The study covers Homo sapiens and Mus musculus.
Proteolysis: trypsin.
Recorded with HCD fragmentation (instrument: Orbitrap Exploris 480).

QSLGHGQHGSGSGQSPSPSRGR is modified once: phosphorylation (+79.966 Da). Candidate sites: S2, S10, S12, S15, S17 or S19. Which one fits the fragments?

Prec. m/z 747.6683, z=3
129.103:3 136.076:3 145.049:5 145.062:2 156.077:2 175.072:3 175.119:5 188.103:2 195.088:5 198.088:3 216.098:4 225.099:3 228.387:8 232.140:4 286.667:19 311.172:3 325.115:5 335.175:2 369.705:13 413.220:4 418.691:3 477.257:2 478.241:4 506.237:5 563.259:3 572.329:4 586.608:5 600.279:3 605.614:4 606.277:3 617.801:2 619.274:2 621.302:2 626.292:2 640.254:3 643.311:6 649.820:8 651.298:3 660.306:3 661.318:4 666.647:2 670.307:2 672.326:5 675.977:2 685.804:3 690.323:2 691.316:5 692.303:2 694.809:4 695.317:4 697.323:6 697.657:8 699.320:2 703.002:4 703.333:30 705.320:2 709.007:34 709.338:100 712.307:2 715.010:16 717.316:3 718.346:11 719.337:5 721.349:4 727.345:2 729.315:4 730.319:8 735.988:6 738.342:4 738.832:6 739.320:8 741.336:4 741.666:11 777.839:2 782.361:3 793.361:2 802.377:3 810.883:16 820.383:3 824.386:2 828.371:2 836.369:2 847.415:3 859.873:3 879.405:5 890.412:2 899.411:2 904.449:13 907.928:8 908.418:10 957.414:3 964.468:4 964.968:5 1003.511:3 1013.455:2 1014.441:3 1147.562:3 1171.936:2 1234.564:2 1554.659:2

S17 is the site: QSLGHGQHGSGSGQSPS(ph)PSRGR. The assignment to S17 agrees with y7^2 at 418.691 and y6 at 739.320, while the assignment to S15 does not. S17 accounts for y5^2 at 286.667 and y5 at 572.329, which S19 cannot do. Judged by y7^2 at 418.691 and y6 at 739.320, the fit is to S17 and not to S12.

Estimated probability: 0.98
Fragment ions: 175.119 (y1) | 188.103 (a2) | 198.088 (b2-H2O) | 216.098 (b2) | 232.140 (y2) | 286.667 (y5^2) | 311.172 (b3-H2O) | 369.705 (y7-H3PO4^2) | 413.220 (y8-H3PO4^2) | 418.691 (y7^2) | 506.237 (b5-NH3) | 563.259 (b6-NH3) | 572.329 (y5) | 621.302 (y13-H3PO4^2) | 649.820 (y14-H3PO4^2) | 675.977 (y20^3) | 691.316 (b7-NH3) | 715.010 (precursor-H3PO4^3) | 718.346 (y15-H3PO4^2) | 739.320 (y6) | 741.666 (precursor-H2O^3) | 810.883 (y17-H3PO4^2) | 828.371 (b8-NH3) | 859.873 (y17^2) | 907.928 (y19-H3PO4^2) | 964.468 (y20-H3PO4^2) | 964.968 (y20-H3PO4^2+i) | 1013.455 (y20^2)